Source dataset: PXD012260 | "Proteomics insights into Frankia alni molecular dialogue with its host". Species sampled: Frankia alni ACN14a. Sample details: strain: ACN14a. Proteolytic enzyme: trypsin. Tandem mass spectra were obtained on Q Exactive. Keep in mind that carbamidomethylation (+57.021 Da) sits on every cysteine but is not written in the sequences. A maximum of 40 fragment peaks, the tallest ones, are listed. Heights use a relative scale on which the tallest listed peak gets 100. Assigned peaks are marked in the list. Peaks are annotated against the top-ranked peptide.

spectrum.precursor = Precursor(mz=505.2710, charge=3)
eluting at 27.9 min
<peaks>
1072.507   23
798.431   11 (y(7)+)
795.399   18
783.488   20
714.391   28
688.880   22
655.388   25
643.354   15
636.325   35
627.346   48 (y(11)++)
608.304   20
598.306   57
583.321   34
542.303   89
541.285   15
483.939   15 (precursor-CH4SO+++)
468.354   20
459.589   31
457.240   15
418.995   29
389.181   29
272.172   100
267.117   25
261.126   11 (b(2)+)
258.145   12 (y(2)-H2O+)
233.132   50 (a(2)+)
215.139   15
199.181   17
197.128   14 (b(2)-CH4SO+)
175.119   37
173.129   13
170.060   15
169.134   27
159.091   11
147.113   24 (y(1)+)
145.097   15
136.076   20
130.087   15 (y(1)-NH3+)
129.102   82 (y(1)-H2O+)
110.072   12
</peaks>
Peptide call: M(+15.99)LGIERPPTQVEK (confidence 0.90)
Theoretical neutral mass: 1512.7970 Da
Intensity explained: 25%
Cleavages seen: 3 of 12
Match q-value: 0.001
Protein match: Iron-sulfur cluster carrier protein (FRAAL6085, Q0RCW5)
Protein positions: 162-174
Neutral mass: 1512.791 Da
Stretches of unproven order: M1-L2, G3-R6, P7-E12
Probably mixed in: LLKLPAAQR (2+, m/z 505.33): y(1)+ 175.119, b(4)+ 468.354, y(5)+ 542.303, y(6)+ 655.388, y(7)+ 783.488